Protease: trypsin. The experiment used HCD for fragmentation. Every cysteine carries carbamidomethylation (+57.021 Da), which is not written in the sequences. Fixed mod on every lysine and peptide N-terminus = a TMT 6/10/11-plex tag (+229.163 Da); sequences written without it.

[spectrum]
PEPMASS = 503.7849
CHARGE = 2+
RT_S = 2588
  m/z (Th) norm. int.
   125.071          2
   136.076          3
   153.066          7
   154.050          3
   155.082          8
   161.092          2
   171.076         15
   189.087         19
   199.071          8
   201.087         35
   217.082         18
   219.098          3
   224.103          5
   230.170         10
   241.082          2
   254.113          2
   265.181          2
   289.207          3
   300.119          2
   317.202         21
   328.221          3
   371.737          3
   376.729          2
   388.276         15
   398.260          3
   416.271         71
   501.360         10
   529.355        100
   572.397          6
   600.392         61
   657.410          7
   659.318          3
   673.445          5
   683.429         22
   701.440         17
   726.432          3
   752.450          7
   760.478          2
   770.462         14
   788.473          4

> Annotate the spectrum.
- y2+, 219.098
- b1+, 317.202
- b2+, 416.271
- b3+, 529.355
- b4+, 600.392
- b5+, 701.440
- b6+, 788.473
- y2-H2O+, 201.087
- b2-H2O+, 398.260
- b5-H2O+, 683.429
- b6-H2O+, 770.462
- a1+, 289.207
- a2+, 388.276
- a3+, 501.360
- a4+, 572.397
- a5+, 673.445
- a6+, 760.478
- TS-CO internal, 161.092
- TS-H2O internal, 171.076
- TS internal, 189.087
- SE-H2O internal, 199.071
- SE internal, 217.082
- cleaved tag, 230.170

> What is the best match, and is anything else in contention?
SVLATSEA (almost certain, 99%)